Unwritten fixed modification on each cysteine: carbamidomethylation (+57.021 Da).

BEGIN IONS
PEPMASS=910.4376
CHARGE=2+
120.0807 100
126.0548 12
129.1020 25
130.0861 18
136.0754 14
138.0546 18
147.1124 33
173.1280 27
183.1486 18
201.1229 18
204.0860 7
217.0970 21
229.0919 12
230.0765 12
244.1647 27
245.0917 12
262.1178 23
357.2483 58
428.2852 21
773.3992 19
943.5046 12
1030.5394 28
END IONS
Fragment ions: 120.08 immonium F | 357.25 y3 | 147.11 y1 | 1030.54 y10 | 173.13 internal LS-CO | 129.10 y1-H2O | 262.12 b2 | 428.29 y4 | 773.40 y7 | 201.12 internal LS | 130.09 y1-NH3 | 229.09 internal NN | 245.09 b2-NH3 | 943.50 y9 | 230.08 internal ND
Call: FNNDADLSGITEDAPLK
Conf.: high, 90%
Modified residues: none | Precursor error: -1.6 ppm | Bonds covered: 7 of 16 | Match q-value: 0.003 | Species: Rattus norvegicus | Neutral mass: 1818.861 Da | Specificity: one end was not made by the enzyme | Order not fixed by the main ion series: F1-N2, N3-L7, G9-I10, T11-D13, P15-L16

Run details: Derived from Rattus norvegicus. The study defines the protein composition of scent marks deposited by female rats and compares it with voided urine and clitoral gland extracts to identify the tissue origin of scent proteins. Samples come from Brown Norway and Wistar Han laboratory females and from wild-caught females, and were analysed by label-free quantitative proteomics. The proteins underwent trypsin digestion.